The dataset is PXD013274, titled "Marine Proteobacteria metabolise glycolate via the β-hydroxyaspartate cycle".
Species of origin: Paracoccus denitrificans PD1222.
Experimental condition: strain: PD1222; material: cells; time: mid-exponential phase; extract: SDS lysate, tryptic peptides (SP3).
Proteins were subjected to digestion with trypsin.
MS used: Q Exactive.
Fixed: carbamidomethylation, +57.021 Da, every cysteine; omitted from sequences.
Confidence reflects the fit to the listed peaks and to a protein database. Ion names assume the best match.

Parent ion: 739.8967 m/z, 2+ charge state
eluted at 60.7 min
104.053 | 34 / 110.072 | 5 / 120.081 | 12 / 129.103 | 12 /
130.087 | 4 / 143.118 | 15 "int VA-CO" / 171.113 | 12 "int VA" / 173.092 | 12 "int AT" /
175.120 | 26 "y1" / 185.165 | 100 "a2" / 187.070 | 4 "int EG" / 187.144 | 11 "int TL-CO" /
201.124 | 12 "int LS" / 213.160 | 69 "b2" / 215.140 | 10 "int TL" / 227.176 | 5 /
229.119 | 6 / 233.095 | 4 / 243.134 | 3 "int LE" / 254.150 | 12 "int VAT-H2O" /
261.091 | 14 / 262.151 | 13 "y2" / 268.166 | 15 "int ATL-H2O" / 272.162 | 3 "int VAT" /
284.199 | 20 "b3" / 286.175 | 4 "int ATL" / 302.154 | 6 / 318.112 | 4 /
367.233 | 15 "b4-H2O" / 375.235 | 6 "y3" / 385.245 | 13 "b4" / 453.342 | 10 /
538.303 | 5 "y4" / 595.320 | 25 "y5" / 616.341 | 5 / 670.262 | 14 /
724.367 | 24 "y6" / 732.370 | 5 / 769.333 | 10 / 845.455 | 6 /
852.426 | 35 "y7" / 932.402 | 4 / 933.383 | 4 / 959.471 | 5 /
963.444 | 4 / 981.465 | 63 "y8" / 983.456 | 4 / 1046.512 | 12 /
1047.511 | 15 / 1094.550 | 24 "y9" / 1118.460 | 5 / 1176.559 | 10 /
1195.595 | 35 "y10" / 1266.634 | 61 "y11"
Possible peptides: {"LVATLEQEGYLSR": 0.99}
Elemental formula: C65H107N17O22
Bonds covered: 11 of 12
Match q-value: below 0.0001
Protein's organism: Paracoccus denitrificans